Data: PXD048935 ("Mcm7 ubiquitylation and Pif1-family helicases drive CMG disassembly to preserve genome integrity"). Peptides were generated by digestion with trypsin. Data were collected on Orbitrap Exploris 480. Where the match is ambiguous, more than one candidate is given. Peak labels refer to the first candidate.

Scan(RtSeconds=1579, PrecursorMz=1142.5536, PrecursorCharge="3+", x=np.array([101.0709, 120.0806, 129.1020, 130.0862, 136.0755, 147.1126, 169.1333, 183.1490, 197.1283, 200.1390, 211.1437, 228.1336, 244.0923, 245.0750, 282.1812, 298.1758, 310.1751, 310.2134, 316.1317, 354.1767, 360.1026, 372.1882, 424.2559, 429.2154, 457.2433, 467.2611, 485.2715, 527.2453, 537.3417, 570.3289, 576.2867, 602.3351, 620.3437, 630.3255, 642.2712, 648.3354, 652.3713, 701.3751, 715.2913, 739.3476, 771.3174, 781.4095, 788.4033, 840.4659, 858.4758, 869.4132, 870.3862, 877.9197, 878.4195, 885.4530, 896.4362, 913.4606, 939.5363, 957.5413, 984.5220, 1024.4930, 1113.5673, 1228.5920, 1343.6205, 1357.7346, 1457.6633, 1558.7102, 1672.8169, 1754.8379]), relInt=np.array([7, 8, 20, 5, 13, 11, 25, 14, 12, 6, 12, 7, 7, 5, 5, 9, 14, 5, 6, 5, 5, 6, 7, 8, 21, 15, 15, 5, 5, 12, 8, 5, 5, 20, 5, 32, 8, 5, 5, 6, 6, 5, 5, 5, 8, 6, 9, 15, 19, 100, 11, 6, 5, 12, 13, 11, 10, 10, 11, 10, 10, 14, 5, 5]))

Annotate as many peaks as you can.
y1 +K (147.1126), y2 +Y (310.1751), y3 +F (457.2433), y4 +L (570.3289), y5 +M (701.3751), y6 +S (788.4033), y7 +P (885.4530), y8 +V (984.5220), y9 +E (1113.5673), y10 +D (1228.5920), y11 +D (1343.6205), y12 +N (1457.6633), y13 +T (1558.7102), y15 +PV (1754.8379), y15 2+ (877.9197), b2 +EN (244.0923), b3 +K (372.1882), b4 +L (485.2715), b5 +Y (648.3354), b7 +PI (858.4758), b8 +V (957.5413), y1-H2O (129.1020), y1-NH3 (130.0862), y15-NH3 2+ (869.4132), b3-H2O (354.1767), b4-H2O (467.2611), b5-H2O (630.3255), b7-H2O (840.4659), b8-H2O (939.5363), a5 (620.3437), internal PV-CO (169.1333), internal PI-CO (183.1490), internal PV (197.1283), internal NL-CO (200.1390), internal PI (211.1437), internal NL (228.1336), internal DE (245.0750), internal PVT (298.1758), internal PIV (310.2134), internal PSM (316.1317), internal DED (360.1026), internal PIVN (424.2559), internal PSML (429.2154), internal PVTND (527.2453), internal PIVNL (537.3417), internal PSMLF (576.2867), internal PVTNDD (642.2712), internal PIVNLD (652.3713), internal PSMLFY (739.3476), imm Q (101.0709), imm F (120.0806), imm Y (136.0755), y15 2+ isotope (878.4195)

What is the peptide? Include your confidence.
ENKLYPIVNLDEDQPVTNDDEVPSMLFYK (99%)